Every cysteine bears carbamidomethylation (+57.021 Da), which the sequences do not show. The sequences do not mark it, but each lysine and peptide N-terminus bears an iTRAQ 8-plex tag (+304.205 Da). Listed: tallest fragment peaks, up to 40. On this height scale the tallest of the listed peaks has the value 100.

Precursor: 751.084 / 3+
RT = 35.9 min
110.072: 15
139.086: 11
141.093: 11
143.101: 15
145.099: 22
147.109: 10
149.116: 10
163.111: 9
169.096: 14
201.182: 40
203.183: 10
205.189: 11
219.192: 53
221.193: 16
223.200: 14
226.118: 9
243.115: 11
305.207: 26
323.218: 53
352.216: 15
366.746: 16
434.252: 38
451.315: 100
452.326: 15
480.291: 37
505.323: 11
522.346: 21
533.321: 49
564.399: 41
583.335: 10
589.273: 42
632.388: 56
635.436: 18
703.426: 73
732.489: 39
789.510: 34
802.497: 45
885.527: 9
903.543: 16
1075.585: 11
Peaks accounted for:
ion	m/z
internal PA	169.096
internal GPA	226.118
y4^2+	366.746
b1	434.252
y1	451.315
a2	505.323
b2	533.321
y2	564.399
b3	632.388
y3	635.436
b4	703.426
y4	732.489
y5	789.510
b5	802.497
b6-18	885.527
b6	903.543
b8	1075.585
Leading candidate: EVVAVTGDGTNDGPALK - firm
Molecular formula: C83[13C]14H163N25[15N]2O33
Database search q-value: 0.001
Order not fixed by the main ion series: G7-D8, G9-D12

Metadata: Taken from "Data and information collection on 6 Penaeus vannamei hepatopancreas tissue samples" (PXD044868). This one is from Penaeus vannamei. Sample details: material: hepatopancreas; treatment: white spot syndrome virus infection; time: 12 h post infection. Digest: trypsin. Which instrument? Q Exactive HF.